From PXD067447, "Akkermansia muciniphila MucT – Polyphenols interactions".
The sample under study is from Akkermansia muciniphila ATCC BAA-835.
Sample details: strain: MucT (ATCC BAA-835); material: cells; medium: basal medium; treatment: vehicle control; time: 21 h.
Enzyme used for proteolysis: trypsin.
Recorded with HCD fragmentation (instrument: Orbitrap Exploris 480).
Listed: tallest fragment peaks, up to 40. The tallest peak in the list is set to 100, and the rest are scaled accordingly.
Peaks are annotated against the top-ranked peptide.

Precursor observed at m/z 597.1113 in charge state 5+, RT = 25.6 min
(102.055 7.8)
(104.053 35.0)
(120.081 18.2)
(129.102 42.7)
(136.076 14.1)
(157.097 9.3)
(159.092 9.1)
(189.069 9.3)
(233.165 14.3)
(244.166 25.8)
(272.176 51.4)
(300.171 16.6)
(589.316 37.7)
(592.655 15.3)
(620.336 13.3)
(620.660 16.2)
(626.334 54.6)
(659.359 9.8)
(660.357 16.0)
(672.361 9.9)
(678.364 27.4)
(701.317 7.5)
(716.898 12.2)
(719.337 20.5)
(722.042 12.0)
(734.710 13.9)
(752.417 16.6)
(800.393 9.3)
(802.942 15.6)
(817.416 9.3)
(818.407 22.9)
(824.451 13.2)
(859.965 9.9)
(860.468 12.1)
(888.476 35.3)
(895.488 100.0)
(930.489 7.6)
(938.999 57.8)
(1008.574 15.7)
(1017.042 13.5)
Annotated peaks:
244.166	y(2)
660.357	y(11)^2+
716.898	y(12)^2+
752.417	y(13)^2+
802.942	y(14)^2+
859.965	y(15)^2+
888.476	y(16)^2+
592.655	y(16)^3+
938.999	y(17)^2+
626.334	y(17)^3+
659.359	y(18)^3+
1017.042	y(19)^2+
678.364	y(19)^3+
722.042	y(20)^3+
719.337	b(7)
818.407	b(8)
129.102	y(1)-H2O
930.489	y(17)-NH3^2+
300.171	b(3)-H2O
800.393	b(8)-H2O
233.165	a(2)
157.097	int. GV
189.069	int. MG
102.055	E immonium
104.053	M immonium
120.081	F immonium
860.468	y(15)^2+ M+1
Hits:
1. FLGSQGEVMGVTGNTAIHLREPGEKEPK	90%
Chemical formula: C129H209N37O42S
Calculated monoisotopic mass: 2980.5077 Da
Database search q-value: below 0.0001
Protein: Peptidase M42 family protein (Amuc_0537, B2UP05)
Order taken from the database: F1-E7, H18-E26, P27-K28